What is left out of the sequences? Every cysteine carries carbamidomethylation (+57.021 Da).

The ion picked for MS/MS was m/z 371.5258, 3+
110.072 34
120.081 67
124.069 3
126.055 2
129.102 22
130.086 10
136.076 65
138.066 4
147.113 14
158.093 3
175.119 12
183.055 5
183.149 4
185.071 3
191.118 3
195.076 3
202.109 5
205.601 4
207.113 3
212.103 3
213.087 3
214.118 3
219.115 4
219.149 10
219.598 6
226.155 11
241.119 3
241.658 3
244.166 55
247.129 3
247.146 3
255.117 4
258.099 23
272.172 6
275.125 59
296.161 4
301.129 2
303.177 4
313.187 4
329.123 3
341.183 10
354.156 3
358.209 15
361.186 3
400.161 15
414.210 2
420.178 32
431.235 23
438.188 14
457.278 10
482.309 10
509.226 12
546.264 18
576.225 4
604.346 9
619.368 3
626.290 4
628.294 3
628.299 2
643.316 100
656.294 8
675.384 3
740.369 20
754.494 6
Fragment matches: y1 147.113; y2 244.166; y3 358.209; y4 457.278; y5 604.346; y6 675.384; b2 275.125; b2^2 138.066; b3 438.188; b3^2 219.598; b4 509.226; b4^2 255.117; b5 656.294; y1-H2O 129.102; y1-NH3 130.086; y2-H2O 226.155; y3-NH3 341.183; b3-H2O 420.178; a2 247.129; a5 628.299; NP internal 212.103; VN internal 214.118; FV-CO internal 219.149; FV internal 247.146; HY internal 301.129; FVN internal 361.186; Imm-H 110.072; Imm-F 120.081; Imm-Y 136.076
Peptide call: HHYAFVNPK, 99%
Modified residues: none; Precursor mass error: -0.7 ppm; Share of listed intensity explained: 61%; Precursor neutral mass: 1111.556 Da; Residues the ladder does not order: none

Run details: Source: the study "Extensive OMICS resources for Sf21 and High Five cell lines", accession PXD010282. The study covers Spodoptera frugiperda and Trichoplusia ni. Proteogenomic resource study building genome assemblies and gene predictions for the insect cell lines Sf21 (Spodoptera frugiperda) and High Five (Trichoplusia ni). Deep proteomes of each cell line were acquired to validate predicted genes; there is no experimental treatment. Experimental condition: strain: Sf21; material: cells; extract: tryptic peptides, high pH reversed-phase prefractionated; method: MaxQuant Andromeda peak list, HCD FTMS. The digestion used trypsin. Fragments with a clear isotope pattern were recalculated as singly charged ions.